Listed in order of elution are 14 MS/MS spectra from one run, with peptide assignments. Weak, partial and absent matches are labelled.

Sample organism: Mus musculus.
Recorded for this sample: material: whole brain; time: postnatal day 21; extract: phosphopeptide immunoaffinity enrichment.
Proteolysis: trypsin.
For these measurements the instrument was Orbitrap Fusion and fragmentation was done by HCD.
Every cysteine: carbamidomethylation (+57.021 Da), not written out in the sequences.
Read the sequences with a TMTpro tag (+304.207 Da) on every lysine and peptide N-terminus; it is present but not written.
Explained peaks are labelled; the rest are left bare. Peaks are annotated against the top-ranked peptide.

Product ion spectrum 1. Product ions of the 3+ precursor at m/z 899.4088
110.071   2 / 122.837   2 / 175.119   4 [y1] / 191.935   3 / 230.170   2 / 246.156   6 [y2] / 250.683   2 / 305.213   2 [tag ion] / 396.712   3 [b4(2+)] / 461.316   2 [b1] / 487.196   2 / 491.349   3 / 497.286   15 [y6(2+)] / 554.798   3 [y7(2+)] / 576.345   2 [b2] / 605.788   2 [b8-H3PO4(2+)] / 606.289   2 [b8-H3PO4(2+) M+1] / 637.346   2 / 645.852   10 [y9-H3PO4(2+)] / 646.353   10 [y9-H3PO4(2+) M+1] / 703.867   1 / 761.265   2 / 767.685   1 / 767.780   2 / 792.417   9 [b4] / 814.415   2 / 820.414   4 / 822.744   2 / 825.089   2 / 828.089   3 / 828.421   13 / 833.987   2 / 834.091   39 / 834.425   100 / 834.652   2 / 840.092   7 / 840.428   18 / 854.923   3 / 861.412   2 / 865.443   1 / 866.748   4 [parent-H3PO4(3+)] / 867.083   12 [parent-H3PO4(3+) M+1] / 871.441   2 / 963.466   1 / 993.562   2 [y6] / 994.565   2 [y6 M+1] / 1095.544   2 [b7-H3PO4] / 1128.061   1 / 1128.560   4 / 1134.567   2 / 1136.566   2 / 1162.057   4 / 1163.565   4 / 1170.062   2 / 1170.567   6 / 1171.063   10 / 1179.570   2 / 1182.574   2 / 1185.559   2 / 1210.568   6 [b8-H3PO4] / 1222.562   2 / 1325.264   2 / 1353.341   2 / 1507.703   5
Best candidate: RDTDAYS(ph)DLS(ph)DGEKEAR, very strong
Modified residues: phosphorylation on S7 and phosphorylation on S10
Calculated mass: 2695.2025 Da
Share of listed intensity explained: 26%
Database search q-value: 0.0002
Order taken from the database: T3-D4, A5-S10, G12-E15

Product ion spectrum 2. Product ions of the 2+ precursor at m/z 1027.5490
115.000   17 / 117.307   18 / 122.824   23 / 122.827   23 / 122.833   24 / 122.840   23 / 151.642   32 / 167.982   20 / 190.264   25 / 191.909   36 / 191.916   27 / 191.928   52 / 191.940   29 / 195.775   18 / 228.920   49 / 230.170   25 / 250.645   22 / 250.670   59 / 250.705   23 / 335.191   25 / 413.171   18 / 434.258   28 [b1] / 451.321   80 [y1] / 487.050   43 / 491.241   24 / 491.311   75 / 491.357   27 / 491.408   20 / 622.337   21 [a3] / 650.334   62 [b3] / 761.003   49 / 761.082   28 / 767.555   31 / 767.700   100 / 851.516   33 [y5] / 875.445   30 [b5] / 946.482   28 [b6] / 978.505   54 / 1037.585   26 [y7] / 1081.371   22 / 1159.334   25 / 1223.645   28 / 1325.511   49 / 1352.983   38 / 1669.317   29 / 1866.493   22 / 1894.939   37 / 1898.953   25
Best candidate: ESEPQAAADATEVK, strong
Modified residues: only the fixed ones
Calculated mass: 2053.0825 Da
Share of listed intensity explained: 19%
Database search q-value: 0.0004
Order taken from the database: S2-E3, P4-Q5, A8-D9, A10-V13

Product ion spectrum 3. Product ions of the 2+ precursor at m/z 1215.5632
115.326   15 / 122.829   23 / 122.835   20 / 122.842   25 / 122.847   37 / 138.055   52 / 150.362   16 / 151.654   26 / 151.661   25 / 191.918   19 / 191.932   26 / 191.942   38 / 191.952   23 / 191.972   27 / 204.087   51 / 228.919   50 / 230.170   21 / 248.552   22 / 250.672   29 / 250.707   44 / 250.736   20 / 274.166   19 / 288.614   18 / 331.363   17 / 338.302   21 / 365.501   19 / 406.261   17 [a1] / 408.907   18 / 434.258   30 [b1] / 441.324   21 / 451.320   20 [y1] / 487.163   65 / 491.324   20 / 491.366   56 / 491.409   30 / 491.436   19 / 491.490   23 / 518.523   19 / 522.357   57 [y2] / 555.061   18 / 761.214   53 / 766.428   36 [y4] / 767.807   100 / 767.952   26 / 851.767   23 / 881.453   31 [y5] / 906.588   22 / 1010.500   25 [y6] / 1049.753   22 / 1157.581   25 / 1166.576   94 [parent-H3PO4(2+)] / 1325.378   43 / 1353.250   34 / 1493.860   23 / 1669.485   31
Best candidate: ESS(ph)DSTNTTIEDEDAK, weak; else ES(ph)SDSTNTTIEDEDAK, very weak; else ESSDS(ph)TNTTIEDEDAK, very weak

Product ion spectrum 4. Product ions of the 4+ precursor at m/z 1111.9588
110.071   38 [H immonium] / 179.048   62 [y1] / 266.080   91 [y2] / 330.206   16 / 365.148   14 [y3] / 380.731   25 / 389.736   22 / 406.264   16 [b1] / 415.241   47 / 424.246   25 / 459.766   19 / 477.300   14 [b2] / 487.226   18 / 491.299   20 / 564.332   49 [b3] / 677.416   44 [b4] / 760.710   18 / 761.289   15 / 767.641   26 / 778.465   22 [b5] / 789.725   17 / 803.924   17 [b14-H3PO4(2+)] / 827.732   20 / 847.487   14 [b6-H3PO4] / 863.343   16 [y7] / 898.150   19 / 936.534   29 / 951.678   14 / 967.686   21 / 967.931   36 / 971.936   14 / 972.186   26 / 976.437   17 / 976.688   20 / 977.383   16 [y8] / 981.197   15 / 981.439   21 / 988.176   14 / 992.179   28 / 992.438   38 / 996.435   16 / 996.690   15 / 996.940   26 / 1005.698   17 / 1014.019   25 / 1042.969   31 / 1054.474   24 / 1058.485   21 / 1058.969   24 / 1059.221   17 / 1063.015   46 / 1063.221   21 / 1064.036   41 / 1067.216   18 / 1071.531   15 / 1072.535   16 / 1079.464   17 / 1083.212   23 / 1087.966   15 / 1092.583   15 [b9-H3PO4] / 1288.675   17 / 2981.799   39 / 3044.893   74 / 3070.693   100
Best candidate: TASLTS(ph)ASSVDGSRPQPCAHS(ph)DSSEGM(ox)GQVNHTMEVSC, very weak; else TASLTS(ph)ASSVDGSRPQPCAHSDSS(ph)EGM(ox)GQVNHTMEVSC, very weak; else TASLTS(ph)ASSVDGSRPQPCAHSDS(ph)SEGM(ox)GQVNHTMEVSC, very weak

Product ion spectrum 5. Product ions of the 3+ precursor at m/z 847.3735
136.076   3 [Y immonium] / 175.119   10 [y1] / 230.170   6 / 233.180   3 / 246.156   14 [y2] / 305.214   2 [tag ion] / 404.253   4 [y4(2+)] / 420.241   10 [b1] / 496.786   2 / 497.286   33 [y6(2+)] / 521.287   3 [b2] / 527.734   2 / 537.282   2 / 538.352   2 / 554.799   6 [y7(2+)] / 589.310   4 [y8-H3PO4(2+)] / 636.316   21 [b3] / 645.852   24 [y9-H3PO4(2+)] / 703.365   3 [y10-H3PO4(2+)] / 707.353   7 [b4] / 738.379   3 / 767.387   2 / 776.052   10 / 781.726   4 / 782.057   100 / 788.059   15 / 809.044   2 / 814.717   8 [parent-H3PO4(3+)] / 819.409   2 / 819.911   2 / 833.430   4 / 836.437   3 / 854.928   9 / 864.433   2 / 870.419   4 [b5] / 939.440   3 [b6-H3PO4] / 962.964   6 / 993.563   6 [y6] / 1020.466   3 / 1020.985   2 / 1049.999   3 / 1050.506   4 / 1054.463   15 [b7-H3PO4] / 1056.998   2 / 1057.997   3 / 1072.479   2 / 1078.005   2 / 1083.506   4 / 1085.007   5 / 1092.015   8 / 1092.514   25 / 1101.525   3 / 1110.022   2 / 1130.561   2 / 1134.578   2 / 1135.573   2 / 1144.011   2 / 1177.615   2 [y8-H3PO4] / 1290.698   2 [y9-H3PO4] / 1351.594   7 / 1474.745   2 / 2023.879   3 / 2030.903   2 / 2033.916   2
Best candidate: DTDAYS(ph)DLS(ph)DGEKEAR, very strong
Modified residues: phosphorylation on S6 and phosphorylation on S9
Calculated mass: 2539.1014 Da
Share of listed intensity explained: 40%
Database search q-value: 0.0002
Order taken from the database: S6-S9, G11-E12, K13-E14

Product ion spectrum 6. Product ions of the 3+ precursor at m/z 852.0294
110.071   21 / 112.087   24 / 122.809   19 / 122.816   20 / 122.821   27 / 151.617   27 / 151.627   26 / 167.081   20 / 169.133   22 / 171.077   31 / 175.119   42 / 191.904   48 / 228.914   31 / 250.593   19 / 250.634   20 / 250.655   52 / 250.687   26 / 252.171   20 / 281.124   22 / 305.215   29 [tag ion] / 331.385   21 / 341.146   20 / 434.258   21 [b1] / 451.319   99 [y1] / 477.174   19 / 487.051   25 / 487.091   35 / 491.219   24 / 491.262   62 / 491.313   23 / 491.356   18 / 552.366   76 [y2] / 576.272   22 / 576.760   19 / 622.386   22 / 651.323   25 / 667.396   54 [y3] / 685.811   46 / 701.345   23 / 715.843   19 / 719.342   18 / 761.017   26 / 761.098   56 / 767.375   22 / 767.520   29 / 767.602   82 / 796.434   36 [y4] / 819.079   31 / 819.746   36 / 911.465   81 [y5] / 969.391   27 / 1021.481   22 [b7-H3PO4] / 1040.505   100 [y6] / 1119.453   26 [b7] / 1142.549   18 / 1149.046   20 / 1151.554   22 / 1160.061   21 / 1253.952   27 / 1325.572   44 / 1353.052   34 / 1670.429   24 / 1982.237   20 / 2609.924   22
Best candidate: ESS(ph)ESTNTT(ph)IEDEDTK, very weak; else ES(ph)SESTNTT(ph)IEDEDTK, very weak; else ESS(ph)ESTNT(ph)TIEDEDTK, very weak; else ESSES(ph)TNTT(ph)IEDEDTK, very weak

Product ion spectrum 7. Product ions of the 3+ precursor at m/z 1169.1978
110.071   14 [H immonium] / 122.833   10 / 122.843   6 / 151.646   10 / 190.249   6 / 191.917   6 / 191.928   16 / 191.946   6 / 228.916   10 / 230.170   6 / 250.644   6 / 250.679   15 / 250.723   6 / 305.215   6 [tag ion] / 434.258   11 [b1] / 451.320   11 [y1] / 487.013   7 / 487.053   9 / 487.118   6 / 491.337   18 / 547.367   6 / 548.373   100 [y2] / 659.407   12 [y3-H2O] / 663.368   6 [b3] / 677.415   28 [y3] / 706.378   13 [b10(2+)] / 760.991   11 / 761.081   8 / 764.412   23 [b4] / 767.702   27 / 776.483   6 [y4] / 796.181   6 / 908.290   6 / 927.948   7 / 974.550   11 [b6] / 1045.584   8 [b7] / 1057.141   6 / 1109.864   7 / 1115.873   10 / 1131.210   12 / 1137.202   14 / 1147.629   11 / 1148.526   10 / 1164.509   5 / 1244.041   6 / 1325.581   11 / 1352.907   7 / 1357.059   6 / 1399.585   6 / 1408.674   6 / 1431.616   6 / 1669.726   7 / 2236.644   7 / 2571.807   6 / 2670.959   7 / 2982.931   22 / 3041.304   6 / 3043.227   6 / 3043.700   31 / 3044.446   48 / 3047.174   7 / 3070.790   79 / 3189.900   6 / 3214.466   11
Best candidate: ETQTPLATHQS(ph)EEDEEDEEM(ox)VEPK, moderate; else ETQTPLAT(ph)HQSEEDEEDEEM(ox)VEPK, very weak

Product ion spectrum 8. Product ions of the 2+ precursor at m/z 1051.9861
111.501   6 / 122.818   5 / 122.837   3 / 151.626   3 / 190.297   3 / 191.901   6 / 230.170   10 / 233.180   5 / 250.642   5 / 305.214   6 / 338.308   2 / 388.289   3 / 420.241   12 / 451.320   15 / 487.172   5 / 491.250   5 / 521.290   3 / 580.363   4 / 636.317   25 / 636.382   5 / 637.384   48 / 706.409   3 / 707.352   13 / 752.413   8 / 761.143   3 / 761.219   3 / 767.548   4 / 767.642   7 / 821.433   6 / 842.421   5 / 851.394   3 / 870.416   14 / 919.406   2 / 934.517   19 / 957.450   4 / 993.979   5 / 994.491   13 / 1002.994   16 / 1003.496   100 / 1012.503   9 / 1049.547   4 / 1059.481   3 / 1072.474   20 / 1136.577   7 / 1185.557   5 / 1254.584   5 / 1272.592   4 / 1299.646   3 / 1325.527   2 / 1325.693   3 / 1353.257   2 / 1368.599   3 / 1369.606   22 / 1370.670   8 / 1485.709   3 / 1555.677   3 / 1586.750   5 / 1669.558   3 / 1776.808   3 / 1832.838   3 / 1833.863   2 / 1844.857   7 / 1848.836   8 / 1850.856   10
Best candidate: unassigned

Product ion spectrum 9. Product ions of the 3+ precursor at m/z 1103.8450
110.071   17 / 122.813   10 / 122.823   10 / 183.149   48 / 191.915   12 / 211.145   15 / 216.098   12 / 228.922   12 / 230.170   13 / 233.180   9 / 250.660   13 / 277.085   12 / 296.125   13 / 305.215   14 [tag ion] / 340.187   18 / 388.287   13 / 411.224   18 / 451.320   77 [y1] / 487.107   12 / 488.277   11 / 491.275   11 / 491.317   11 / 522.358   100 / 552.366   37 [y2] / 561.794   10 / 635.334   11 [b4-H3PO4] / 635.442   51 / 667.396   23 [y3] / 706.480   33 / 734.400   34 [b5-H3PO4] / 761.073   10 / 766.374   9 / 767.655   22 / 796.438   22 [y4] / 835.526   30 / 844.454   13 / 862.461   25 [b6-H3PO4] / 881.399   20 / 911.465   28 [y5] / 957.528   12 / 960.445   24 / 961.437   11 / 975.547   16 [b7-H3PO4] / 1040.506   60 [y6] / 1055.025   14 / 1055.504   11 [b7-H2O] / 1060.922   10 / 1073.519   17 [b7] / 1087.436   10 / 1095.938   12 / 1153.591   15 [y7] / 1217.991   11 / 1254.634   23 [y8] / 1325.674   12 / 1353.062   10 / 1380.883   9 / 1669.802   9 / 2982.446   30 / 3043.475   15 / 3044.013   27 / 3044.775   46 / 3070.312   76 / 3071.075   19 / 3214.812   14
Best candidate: SSSS(ph)VQLM(ox)ESSESTNTTIEDEDTK, weak; else SSS(ph)SVQLM(ox)ESSESTNTTIEDEDTK, very weak; else S(ph)SSSVQLM(ox)ESSESTNTTIEDEDTK, very weak; else SS(ph)SSVQLM(ox)ESSESTNTTIEDEDTK, very weak

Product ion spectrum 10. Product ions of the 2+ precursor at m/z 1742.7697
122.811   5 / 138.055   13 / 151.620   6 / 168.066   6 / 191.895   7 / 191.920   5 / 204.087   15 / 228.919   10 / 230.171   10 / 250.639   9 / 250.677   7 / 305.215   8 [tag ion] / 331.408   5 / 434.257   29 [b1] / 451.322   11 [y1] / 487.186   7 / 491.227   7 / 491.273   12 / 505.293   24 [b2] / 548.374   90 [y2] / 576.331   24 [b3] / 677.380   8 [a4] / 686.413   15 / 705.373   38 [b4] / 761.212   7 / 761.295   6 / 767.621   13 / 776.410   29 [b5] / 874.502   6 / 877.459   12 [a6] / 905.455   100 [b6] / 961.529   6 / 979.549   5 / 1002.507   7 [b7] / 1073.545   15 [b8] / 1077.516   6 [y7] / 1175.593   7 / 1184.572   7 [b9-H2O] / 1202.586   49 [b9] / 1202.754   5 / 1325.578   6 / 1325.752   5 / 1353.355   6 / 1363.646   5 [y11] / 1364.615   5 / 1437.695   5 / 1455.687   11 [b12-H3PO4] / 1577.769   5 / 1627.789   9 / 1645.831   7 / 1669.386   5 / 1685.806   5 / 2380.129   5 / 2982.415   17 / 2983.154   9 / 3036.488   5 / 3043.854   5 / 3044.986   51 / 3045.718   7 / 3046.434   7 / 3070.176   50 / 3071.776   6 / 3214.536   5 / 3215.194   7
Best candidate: EAAEAEPAEPSS(ph)PAAEAEGASASSTSS(ph)PK, weak; else EAAEAEPAEPS(ph)SPAAEAEGASASSTSS(ph)PK, very weak; else EAAEAEPAEPSS(ph)PAAEAEGASASSTS(ph)SPK, very weak

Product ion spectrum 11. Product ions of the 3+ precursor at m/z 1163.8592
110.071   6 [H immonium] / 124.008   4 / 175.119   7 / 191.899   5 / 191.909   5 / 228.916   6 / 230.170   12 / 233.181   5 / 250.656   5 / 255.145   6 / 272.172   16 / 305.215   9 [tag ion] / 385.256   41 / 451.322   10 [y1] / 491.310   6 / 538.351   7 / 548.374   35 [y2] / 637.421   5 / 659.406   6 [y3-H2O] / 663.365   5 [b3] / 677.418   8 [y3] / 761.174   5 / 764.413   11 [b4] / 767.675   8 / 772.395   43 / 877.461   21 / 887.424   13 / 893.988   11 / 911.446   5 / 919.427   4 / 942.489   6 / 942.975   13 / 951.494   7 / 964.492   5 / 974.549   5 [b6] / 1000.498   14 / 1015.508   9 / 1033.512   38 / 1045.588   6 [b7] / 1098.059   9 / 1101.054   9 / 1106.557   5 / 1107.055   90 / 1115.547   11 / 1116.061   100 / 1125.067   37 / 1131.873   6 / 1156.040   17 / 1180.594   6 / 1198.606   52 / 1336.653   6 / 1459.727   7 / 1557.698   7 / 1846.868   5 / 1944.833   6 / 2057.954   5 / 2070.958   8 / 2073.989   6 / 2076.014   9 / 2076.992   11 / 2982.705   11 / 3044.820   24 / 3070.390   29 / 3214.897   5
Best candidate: ETQTPLAT(ph)HQSEEDEEDEEMVEPK, moderate; else ETQTPLATHQS(ph)EEDEEDEEMVEPK, very weak

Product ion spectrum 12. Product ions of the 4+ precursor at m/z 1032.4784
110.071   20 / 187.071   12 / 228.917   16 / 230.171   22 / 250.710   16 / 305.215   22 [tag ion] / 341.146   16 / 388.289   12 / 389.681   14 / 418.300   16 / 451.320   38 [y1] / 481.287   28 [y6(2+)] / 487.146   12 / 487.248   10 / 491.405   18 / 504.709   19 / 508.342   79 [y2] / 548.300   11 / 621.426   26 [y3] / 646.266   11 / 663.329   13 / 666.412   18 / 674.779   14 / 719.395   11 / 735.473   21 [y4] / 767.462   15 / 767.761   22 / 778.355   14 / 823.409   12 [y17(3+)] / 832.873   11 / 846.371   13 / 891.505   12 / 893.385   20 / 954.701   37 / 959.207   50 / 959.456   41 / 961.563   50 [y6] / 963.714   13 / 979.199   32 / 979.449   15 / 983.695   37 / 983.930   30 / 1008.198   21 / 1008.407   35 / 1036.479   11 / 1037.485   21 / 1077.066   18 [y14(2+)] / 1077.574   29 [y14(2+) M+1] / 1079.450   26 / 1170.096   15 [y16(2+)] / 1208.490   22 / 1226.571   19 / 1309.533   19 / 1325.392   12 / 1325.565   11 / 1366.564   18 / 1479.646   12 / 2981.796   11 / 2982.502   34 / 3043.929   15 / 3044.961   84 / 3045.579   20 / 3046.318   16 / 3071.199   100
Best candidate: GGQDDDDAET(ph)GLTEGEGEGEEEKEPENLGK, moderate; else GGQDDDDAETGLT(ph)EGEGEGEEEKEPENLGK, very weak

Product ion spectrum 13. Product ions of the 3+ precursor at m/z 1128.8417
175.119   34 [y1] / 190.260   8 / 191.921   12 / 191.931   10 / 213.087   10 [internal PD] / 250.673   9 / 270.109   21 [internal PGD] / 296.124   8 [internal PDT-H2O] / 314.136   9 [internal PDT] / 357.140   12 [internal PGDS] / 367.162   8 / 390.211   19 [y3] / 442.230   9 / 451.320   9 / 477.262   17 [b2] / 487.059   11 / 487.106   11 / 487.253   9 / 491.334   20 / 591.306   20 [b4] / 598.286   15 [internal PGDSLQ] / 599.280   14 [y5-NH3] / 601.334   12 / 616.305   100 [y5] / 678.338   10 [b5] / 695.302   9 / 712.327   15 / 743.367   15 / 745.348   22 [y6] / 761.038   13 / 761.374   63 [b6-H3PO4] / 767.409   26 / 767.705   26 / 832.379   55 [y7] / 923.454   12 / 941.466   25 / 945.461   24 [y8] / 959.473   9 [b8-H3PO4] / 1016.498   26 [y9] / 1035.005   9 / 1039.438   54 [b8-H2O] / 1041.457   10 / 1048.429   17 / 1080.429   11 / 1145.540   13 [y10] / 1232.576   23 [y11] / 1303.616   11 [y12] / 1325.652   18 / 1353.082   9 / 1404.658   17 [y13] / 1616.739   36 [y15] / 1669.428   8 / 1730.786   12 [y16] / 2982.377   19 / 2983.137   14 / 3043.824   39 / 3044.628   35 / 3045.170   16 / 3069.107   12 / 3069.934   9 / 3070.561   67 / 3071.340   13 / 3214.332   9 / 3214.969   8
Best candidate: GDGGST(ph)PTPGDSLQNPDTASEALSEPESQR, strong
Modified residues: phosphorylation on T6
Calculated mass: 3383.4963 Da
Share of listed intensity explained: 53%
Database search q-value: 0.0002
Order taken from the database: G1-D2, T6-Q14, P16-D17, P26-E27, S28-Q29

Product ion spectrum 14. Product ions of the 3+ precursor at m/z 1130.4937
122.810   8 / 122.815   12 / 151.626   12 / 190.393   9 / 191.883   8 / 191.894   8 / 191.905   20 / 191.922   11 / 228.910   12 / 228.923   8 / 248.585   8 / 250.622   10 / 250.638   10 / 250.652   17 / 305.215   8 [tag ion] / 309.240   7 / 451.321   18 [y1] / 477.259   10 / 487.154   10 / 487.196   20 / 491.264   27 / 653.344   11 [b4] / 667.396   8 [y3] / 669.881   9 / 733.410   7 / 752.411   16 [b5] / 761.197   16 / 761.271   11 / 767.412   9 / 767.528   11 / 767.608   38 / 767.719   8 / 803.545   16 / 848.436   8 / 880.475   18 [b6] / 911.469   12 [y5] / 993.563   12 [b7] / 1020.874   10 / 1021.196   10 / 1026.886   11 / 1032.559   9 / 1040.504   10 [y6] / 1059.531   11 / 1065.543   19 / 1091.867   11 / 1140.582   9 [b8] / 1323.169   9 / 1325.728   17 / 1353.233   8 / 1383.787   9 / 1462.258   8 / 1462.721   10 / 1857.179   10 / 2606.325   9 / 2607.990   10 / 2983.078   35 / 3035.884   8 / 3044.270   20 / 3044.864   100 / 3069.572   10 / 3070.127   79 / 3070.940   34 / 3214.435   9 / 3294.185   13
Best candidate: SSSSVQLM(ox)ES(ph)S(ph)ESTNTTIEDEDTK, very weak; else SSSSVQLM(ox)ES(ph)SES(ph)TNTTIEDEDTK, very weak; else SSSSVQLM(ox)ESS(ph)ES(ph)TNTTIEDEDTK, very weak; else SSSSVQLM(ox)ES(ph)SESTNT(ph)TIEDEDTK, very weak